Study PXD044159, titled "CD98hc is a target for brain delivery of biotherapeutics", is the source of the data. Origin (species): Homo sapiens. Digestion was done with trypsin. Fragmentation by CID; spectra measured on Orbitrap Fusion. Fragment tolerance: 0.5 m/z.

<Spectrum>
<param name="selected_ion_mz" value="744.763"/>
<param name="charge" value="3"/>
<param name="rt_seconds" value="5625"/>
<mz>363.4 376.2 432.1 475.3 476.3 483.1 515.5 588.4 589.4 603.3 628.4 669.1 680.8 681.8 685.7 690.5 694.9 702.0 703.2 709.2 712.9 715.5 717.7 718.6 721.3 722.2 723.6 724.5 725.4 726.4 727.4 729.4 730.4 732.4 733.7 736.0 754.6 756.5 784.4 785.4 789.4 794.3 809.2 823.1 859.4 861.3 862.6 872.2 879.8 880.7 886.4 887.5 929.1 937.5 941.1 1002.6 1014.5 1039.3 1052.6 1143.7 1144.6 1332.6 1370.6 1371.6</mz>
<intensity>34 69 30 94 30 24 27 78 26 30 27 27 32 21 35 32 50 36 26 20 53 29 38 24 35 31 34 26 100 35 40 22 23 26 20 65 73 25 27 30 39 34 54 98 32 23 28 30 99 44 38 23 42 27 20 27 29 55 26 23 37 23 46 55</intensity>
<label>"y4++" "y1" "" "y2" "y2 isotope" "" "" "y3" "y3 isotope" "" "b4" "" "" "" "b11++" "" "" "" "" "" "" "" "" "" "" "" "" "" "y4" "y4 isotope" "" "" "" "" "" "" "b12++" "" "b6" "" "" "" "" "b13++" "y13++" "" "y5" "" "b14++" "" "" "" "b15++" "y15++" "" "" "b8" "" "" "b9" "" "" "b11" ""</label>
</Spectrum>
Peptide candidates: {"[TMT6plex]-EGVIGVTEEQVHHIVK[TMT6plex]": "confident, 99%"}
Calculated mass: 2231.2680 Da | Explained intensity: 43% | Bond coverage: 11 of 15 | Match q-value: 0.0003 | Protein match: SUN domain-containing protein 2 (SUN2, Q9UH99) | Location: 518-533